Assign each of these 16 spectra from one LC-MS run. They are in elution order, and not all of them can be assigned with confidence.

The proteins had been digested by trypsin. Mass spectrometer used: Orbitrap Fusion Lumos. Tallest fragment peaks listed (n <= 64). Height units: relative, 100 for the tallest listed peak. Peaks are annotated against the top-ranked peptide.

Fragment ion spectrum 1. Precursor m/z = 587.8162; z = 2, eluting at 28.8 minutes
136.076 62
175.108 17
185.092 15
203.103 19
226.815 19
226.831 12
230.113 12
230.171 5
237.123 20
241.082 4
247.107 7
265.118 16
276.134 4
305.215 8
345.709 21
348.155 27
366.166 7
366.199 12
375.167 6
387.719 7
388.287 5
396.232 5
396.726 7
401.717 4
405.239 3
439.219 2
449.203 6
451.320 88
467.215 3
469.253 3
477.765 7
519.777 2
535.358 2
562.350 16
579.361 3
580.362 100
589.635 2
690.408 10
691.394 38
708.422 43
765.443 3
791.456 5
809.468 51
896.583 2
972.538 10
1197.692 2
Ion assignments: 451.320: y1 +K[TMTpro], 580.362: y2 +E, 708.422: y3 +Q, 809.468: y4 +T, 405.239: y4++, 972.538: y5 +Y, 203.103: b2 +TT, 366.166: b3 +Y, 467.215: b4 +T, 562.350: y2-H2O, 690.408: y3-H2O, 691.394: y3-NH3, 791.456: y4-H2O, 396.232: y4-H2O++, 396.726: y4-NH3++, 477.765: y5-H2O++, 185.092: b2-H2O, 348.155: b3-H2O, 449.203: b4-H2O, 175.108: a2, 439.219: a4, 230.113: int(TQ), 237.123: int(TY-CO), 247.107: int(TY-H2O), 265.118: int(TY), 136.076: imm Y, 305.215: cleaved tag
Suggested sequence: TTYTQEK[TMTpro] (confident, 99%)

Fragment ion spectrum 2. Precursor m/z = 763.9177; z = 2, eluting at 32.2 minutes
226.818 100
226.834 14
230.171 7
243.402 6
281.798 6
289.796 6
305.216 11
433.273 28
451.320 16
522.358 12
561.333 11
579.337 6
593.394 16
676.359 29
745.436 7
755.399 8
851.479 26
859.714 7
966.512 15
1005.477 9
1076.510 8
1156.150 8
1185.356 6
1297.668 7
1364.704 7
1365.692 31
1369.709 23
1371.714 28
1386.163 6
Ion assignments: 451.320: y1 +K[TMTpro], 522.358: y2 +A, 593.394: y3 +A, 851.479: y5 +EE, 966.512: y6 +N[Deamidated], 433.273: b1 +[TMTpro]-Q, 561.333: b2 +Q, 676.359: b3 +N[Deamidated], 1005.477: b6 +EEA, 1076.510: b7 +A, 755.399: parent-NH3++, 305.216: cleaved tag
Suggested sequence: [TMTpro]-QQN[Deamidated]EEAAK[TMTpro] (confident, 99%)

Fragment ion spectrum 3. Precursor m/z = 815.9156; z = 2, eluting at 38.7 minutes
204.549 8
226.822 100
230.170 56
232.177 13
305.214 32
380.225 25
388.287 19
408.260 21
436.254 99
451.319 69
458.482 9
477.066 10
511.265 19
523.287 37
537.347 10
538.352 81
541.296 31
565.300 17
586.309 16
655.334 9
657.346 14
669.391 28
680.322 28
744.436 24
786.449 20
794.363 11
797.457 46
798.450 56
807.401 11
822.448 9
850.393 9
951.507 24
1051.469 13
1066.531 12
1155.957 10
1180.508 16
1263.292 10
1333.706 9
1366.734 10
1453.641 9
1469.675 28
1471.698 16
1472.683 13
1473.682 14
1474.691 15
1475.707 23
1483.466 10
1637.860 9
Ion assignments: 451.319: y1 +K[TMTpro], 951.507: y5, 1066.531: y6 +N[Deamidated], 436.254: b1 +[TMTpro]-M, 565.300: b2 +E, 680.322: b3 +N[Deamidated], 794.363: b4 +N, 1051.469: b6 +QE, 1180.508: b7 +E, 408.260: a1, 807.401: parent-NH3++, 305.214: cleaved tag
Suggested sequence: [TMTpro]-MEN[Deamidated]NQEEK[TMTpro] (confident, 99%)

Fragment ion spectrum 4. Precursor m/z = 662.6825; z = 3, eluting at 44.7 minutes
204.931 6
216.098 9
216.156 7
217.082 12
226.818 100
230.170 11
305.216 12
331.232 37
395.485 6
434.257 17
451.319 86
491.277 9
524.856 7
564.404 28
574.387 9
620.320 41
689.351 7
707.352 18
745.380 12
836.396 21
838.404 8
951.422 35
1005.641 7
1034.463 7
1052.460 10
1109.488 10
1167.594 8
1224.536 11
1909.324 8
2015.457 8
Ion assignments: 451.319: y1 +K[TMTpro], 564.404: y2 +I, 331.232: y3++ +P, 434.257: b1 +[TMTpro]-E, 491.277: b2 +G, 620.320: b3 +E, 707.352: b4 +S, 836.396: b5 +E, 951.422: b6 +D, 1052.460: b7 +T, 1109.488: b8 +G, 1034.463: b7-H2O, 216.098: int(NT), 217.082: int(ES), 305.216: cleaved tag
Suggested sequence: [TMTpro]-EGESEDTGNTPIK[TMTpro] via the M+1 peak (confident, 99%)

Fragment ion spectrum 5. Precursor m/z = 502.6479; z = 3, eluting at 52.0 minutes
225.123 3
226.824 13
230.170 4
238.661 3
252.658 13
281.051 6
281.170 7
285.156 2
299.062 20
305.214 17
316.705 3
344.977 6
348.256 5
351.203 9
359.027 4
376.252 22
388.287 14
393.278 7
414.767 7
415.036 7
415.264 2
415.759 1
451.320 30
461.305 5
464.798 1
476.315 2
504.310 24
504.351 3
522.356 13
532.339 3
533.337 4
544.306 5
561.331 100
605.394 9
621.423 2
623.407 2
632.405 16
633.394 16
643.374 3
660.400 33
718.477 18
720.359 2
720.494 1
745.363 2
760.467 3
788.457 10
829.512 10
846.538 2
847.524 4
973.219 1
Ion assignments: 451.320: y1 +K[TMTpro], 522.356: y2 +A, 605.394: y3 +T[Dehydrated], 718.477: y4 +L, 846.538: y5 +Q, 376.252: b1 +[TMTpro]-A, 504.310: b2 +Q, 561.331: b3 +G, 660.400: b4 +V, 788.457: b5 +Q, 829.512: y5-NH3, 414.767: y5-H2O++, 544.306: b3-NH3, 643.374: b4-NH3, 348.256: a1, 476.315: a2, 533.337: a3, 632.405: a4, 760.467: a5, 285.156: int(QGV), 305.214: cleaved tag
Suggested sequence: [TMTpro]-AQGVQLT[Dehydrated]AK[TMTpro] (probable, 85%)

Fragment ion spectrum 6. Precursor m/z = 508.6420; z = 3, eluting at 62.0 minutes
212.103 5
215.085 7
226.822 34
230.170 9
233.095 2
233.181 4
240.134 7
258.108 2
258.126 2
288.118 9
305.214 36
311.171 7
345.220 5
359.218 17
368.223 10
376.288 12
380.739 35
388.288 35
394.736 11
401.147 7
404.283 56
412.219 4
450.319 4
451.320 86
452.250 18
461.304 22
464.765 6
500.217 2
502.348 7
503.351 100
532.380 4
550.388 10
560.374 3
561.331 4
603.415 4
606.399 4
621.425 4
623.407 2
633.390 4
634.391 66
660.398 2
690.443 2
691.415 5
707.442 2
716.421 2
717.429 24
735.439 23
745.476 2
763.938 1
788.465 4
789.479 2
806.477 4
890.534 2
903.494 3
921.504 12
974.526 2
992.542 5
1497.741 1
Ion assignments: -
Suggested sequence: no reliable match

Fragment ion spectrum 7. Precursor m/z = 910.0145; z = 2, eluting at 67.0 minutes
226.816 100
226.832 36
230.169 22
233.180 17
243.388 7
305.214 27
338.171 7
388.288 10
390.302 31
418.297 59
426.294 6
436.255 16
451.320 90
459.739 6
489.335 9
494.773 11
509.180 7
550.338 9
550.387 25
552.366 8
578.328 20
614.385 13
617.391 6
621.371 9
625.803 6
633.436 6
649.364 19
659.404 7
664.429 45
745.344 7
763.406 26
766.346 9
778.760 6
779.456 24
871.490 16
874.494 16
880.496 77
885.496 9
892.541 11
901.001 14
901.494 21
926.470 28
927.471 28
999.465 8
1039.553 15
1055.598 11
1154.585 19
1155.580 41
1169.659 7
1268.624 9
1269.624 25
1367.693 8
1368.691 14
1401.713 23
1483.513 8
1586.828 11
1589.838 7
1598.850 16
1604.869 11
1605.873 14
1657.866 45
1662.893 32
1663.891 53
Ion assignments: 451.320: y1 +K[TMTpro], 550.387: y2 +V, 664.429: y3 +N, 779.456: y4 +D, 892.541: y5 +I, 1055.598: y6 +Y, 418.297: b1 +[TMTpro]-L, 578.328: b2 +C[Carbamidomethyl], 649.364: b3 +A, 763.406: b4 +N, 926.470: b5 +Y, 1039.553: b6 +I, 1154.585: b7 +D, 1268.624: b8 +N, 1367.693: b9 +V, 390.302: a1, 550.338: a2, 621.371: a3, 509.180: int(C[Carbamidomethyl]ANY), 305.214: cleaved tag, 927.471: b5 iso1, 1155.580: b7 iso1, 1269.624: b8 iso1, 1368.691: b9 iso1
Suggested sequence: [TMTpro]-LC[Carbamidomethyl]ANYIDNVK[TMTpro] via the M+1 peak (probable, 90%)

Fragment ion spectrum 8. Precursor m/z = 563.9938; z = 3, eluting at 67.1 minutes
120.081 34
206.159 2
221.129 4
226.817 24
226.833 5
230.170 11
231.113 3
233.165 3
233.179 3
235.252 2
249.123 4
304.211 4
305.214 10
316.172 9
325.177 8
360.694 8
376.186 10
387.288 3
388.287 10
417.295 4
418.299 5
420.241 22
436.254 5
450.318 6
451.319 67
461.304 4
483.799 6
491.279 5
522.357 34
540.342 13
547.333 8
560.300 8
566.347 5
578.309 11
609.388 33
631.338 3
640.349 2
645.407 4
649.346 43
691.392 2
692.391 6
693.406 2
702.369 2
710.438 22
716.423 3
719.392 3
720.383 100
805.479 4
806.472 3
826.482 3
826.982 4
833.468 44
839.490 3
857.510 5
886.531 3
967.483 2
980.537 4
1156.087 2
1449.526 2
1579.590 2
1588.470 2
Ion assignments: 451.319: y1 +K[TMTpro], 522.357: y2 +A, 609.388: y3 +S, 710.438: y4 +T, 857.510: y5 +F, 420.241: b1 +[TMTpro]-N[Deamidated], 491.279: b2 +A, 578.309: b3 +S, 649.346: b4 +A, 720.383: b5 +A, 833.468: b6 +L, 980.537: b7 +F, 693.406: y4-NH3, 839.490: y5-H2O, 560.300: b3-H2O, 631.338: b4-H2O, 702.369: b5-H2O, 692.391: a5, 221.129: int(FT-CO), 231.113: int(FT-H2O), 249.123: int(FT), 120.081: imm F, 305.214: cleaved tag
Suggested sequence: [TMTpro]-N[Deamidated]ASAALFTSAK[TMTpro] (confident, 99%)

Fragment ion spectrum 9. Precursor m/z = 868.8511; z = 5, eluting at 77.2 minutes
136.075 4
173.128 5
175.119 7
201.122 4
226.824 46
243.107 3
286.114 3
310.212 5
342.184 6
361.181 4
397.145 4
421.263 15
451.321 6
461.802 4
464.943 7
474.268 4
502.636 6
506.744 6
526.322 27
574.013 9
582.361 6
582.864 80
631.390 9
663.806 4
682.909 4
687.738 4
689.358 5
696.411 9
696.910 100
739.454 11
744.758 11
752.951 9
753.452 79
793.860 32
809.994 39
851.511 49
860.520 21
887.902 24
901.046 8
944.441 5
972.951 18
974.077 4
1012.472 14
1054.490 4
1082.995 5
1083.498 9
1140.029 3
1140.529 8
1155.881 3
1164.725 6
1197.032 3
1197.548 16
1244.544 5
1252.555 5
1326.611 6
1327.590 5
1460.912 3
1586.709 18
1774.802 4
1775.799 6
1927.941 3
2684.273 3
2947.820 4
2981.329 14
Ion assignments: 175.119: y1 +R, 361.181: y3 +AD, 474.268: y4 +I, 689.358: y6 +TN, 1012.472: y9 +HGE, 506.744: y9++, 1140.529: y10 +Q, 1197.548: y11 +G, 1326.611: y12 +E, 663.806: y12++, 1586.709: y14 +PY, 793.860: y14++, 1774.802: y16 +ST, 887.902: y16++, 944.441: y17++ +I, 972.951: y18++ +G, 1054.490: y19++ +Y, 1082.995: y20++ +G, 1140.029: y21++ +N, 1197.032: y22++ +N, 461.802: b3++ +[TMTpro]-K[TMTpro]GQ, 526.322: b4++ +E, 1164.725: b5 +L, 582.864: b5++, 631.390: b6++ +P, 696.910: b7++ +M, 753.452: b8++ +L, 809.994: b9++ +I, 860.520: b10++ +T, 974.077: b12++ +VQ, 1252.555: y23-NH3++, 851.511: b10-H2O++, 901.046: b11-H2O++, 173.128: int(TV-CO), 201.122: int(TV), 243.107: int(QN), 286.114: int(NNG), 342.184: int(LPM), 136.075: imm Y, 1083.498: y20++ iso1, 1775.799: y16 iso1
Suggested sequence: [TMTpro]-K[TMTpro]GQELPMLITVQNNGYGISTPYEGQHGETNIADR via the M+1 peak (confident, 98%)

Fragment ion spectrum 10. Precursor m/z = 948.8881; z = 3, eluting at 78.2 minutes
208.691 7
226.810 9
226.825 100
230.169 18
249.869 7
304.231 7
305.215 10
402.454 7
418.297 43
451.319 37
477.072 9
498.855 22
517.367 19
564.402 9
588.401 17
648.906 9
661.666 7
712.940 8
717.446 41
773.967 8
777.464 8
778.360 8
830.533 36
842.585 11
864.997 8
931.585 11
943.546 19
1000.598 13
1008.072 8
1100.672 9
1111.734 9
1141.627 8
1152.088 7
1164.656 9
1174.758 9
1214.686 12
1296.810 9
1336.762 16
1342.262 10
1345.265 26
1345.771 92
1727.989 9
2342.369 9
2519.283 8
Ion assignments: 451.319: y1 +K[TMTpro], 564.402: y2 +L, 498.855: y3++ +K[TMTpro], 1111.734: y4 +D, 1296.810: y6 +NA, 648.906: y6++, 712.940: y7++ +Q, 777.464: y8++ +Q[Deamidated], 1727.989: y10 +SS, 1008.072: y13++ +TSV, 1164.656: y16++ +AEI, 418.297: b1 +[TMTpro]-L, 517.367: b2 +V, 588.401: b3 +A, 717.446: b4 +E, 830.533: b5 +I, 931.585: b6 +T, 1000.598: b7-H2O, 305.215: cleaved tag
Suggested sequence: [TMTpro]-LVAEITSVSSQ[Deamidated]QNADK[TMTpro]LK[TMTpro] (probable, 85%); [TMTpro]-LVAEITSVSSQQ[Deamidated]NADK[TMTpro]LK[TMTpro] (unlikely, 15%)
The site of the modification is ambiguous.

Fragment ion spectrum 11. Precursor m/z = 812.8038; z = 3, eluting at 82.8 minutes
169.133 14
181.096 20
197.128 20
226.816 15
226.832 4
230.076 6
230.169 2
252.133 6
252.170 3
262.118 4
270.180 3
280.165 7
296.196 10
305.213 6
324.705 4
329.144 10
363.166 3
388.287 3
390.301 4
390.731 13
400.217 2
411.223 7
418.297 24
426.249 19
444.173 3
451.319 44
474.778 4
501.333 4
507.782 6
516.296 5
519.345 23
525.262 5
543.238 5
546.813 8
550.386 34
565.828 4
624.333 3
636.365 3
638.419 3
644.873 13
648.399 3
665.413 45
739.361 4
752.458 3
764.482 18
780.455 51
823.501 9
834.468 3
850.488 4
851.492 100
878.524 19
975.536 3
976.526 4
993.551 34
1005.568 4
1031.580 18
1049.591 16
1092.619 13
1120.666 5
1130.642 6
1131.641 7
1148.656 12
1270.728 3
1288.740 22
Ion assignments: 451.319: y1 +K[TMTpro], 550.386: y2 +V, 665.413: y3 +D, 764.482: y4 +V, 878.524: y5 +N, 993.551: y6 +N[Deamidated], 1092.619: y7 +V, 546.813: y7++, 1288.740: y9 +PV, 644.873: y9++, 418.297: b1 +[TMTpro]-I, 519.345: b2 +T, 780.455: b4 +FN, 851.492: b5 +A, 1049.591: b7 +PT, 1148.656: b8 +V, 975.536: y6-H2O, 976.526: y6-NH3, 1270.728: y9-H2O, 636.365: y9-NH3++, 501.333: b2-H2O, 648.399: b3-H2O, 834.468: b5-NH3, 1031.580: b7-H2O, 1130.642: b8-H2O, 1131.641: b8-NH3, 390.301: a1, 638.419: a3, 752.458: a4, 823.501: a5, 1120.666: a8, 169.133: int(VP-CO), 197.128: int(VP), 230.076: int(N[Deamidated]N), 262.118: int(FN), 296.196: int(VPV), 329.144: int(VN[Deamidated]N), 363.166: int(TFN), 411.223: int(PVVN[Deamidated]), 444.173: int(N[Deamidated]NVD), 525.262: int(PVVN[Deamidated]N), 624.333: int(PVVN[Deamidated]NV), 305.213: cleaved tag
Suggested sequence: [TMTpro]-ITFNAPTVPVVN[Deamidated]NVDVK[TMTpro] (probable, 95%)

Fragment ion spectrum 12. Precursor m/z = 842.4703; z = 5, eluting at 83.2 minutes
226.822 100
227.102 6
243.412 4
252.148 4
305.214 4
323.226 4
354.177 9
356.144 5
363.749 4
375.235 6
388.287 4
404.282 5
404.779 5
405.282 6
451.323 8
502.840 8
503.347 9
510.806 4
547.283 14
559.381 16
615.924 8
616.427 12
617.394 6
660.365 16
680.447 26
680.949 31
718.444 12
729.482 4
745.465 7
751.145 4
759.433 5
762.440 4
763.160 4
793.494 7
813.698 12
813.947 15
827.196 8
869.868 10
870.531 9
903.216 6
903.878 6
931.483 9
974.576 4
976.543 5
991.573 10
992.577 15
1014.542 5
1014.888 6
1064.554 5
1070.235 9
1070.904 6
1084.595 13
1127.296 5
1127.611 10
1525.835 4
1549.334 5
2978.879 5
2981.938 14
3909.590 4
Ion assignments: 375.235: y3 +LSR, 547.283: y5 +GD, 660.365: y6 +I, 759.433: y7 +V, 931.483: y9 +GD, 404.779: b2++ +[TMTpro]-AK[TMTpro], 502.840: b4++ +PV, 559.381: b5++ +L, 615.924: b6++ +L, 680.447: b7++ +E, 356.144: int(PEE), 305.214: cleaved tag, 503.347: b4++ iso1, 616.427: b6++ iso1, 680.949: b7++ iso1
Suggested sequence: [TMTpro]-AK[TMTpro]PVLLEPIM[Oxidation]K[TMTpro]VEVETPEEN[Deamidated]TGDVIGDLSR (possible, 50%); [TMTpro]-AK[TMTpro]PVLLEPIM[Oxidation]K[TMTpro]VEVETPEENTGDVIGDLSR via the M+1 peak (unlikely, 35%)
The extra dalton could be deamidation or an isotope peak.

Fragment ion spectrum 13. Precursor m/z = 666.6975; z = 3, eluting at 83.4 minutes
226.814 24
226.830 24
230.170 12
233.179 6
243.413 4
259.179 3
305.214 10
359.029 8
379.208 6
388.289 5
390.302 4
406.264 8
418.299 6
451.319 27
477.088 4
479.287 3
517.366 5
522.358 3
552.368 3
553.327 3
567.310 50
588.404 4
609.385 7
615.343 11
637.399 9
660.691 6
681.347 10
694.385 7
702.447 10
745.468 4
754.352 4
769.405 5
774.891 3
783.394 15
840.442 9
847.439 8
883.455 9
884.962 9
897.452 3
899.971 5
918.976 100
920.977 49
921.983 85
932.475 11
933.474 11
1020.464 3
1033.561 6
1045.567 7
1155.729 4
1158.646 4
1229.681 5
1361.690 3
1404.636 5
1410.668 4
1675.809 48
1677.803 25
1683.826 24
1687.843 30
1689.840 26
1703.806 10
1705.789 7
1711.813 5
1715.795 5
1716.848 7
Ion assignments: 451.319: y1 +K[TMTpro], 637.399: y2 +W, 932.475: y5 +SGE[Cation:Na], 1045.567: y6 +I, 1158.646: y7 +I, 1229.681: y8 +A, 615.343: y8++, 406.264: b1 +[TMTpro]-T, 553.327: b2 +F, 769.405: b4 +SE, 840.442: b5 +A, 1361.690: b10, 660.691: parent-H2O+++, 305.214: cleaved tag, 933.474: y5 iso1
Suggested sequence: [TMTpro]-TFSEAIISGEWK[TMTpro] and a sodium ion in place of a proton (+21.982 Da), position not fixed by the fragments (possible, 40%)

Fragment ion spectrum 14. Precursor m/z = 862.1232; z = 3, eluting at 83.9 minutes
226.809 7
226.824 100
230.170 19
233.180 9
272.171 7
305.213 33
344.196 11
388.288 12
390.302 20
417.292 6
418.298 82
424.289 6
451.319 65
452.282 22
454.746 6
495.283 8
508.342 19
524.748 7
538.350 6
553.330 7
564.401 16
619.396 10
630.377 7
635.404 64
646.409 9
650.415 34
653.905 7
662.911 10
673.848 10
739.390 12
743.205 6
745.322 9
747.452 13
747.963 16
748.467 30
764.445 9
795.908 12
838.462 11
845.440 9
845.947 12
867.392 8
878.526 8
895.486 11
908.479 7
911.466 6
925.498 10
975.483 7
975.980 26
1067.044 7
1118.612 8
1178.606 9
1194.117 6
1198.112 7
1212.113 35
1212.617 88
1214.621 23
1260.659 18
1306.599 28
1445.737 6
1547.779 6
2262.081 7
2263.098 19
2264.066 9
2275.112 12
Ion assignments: -
Suggested sequence: not identified

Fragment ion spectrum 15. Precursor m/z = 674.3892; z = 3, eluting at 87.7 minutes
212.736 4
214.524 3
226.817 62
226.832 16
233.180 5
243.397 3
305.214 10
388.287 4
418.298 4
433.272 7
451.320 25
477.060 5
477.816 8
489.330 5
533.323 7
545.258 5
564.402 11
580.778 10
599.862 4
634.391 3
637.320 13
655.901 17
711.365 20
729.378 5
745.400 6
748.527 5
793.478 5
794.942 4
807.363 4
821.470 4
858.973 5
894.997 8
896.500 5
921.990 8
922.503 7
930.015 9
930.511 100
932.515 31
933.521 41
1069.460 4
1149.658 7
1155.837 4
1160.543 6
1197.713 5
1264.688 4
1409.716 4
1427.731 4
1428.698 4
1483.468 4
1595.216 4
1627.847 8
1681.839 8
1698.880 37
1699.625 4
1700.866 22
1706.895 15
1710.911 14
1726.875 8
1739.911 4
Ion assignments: 451.320: y1 +K[TMTpro], 564.402: y2 +L, 748.527: y4 +AL, 1197.713: y8, 655.901: y9++ +I, 794.942: y11++ +YD, 433.272: b1 +[TMTpro]-Q, 711.365: b3 +YD, 1160.543: b7, 305.214: cleaved tag
Suggested sequence: [TMTpro]-QYDINEAIALLK[TMTpro] plus a sodium ion in place of a proton (+21.982 Da), site not determined (probable, 90%)

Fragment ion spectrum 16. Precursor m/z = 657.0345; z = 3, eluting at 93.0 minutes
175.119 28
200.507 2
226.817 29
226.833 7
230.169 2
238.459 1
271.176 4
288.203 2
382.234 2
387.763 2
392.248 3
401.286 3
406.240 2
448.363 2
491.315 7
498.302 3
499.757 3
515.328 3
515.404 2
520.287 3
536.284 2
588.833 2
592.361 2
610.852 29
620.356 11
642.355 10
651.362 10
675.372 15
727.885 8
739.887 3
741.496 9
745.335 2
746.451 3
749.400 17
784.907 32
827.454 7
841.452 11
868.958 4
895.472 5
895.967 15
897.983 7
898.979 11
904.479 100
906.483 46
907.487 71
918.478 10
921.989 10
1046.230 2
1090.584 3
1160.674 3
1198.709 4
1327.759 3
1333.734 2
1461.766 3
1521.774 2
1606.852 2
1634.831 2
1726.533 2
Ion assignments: 175.119: y1 +R, 288.203: y2 +L, 401.286: y3 +L, 515.328: y4 +N, 741.496: y6 +LL, 610.852: y10++, 675.372: y11++ +E, 739.887: y12++ +E, 392.248: b1 +[TMTpro]-S, 491.315: b2 +V, 620.356: b3 +E, 749.400: b4 +E, 271.176: y2-NH3, 498.302: y4-NH3, 1090.584: y9-NH3, 1461.766: y12-NH3, 592.361: a3, 651.362: parent-NH3+++
Suggested sequence: [TMTpro]-SVEELNTELLNLLR and a sodium ion in place of a proton (+21.982 Da), position not fixed by the fragments (probable, 90%)